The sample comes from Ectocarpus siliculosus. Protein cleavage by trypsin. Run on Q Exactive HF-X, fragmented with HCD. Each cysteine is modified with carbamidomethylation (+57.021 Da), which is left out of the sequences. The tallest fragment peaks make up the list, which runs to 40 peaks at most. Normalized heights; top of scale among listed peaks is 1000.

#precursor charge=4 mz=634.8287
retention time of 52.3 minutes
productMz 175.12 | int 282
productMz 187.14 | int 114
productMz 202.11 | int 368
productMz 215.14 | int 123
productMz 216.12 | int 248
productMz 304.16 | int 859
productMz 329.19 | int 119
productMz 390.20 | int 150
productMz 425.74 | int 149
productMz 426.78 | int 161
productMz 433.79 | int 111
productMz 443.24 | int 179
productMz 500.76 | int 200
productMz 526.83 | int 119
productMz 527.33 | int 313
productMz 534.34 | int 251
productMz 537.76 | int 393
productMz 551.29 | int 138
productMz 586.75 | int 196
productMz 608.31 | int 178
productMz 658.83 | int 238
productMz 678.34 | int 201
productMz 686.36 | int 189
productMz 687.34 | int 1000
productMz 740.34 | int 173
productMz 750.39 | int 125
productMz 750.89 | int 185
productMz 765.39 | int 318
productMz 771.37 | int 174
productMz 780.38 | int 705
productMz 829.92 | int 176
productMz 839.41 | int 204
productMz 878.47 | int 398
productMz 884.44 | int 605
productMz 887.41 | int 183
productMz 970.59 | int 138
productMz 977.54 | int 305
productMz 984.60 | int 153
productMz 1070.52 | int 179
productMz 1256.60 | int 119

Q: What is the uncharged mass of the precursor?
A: 2535.286 Da, which is the difference m/z − 1.00728 multiplied by 4.

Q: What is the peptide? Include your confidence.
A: {"LTDLHQGIVWGTNTPQTVRDER": "99%"}

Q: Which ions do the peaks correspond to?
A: 175.12 = y1, 304.16 = y2, 500.76 = y8^2+, 551.29 = y9^2+, 608.31 = y10^2+, 658.83 = y11^2+, 687.34 = y12^2+, 780.38 = y13^2+, 829.92 = y14^2+, 215.14 = b2, 765.39 = b7, 878.47 = b8, 977.54 = b9, 443.24 = y7-18^2+, 678.34 = y12-18^2+, 771.37 = y13-18^2+, 187.14 = a2

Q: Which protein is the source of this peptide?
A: UDP-sulfoquinovose synthase, plastid (Esi_0076_0039, D8LSQ1), residues 297 to 318.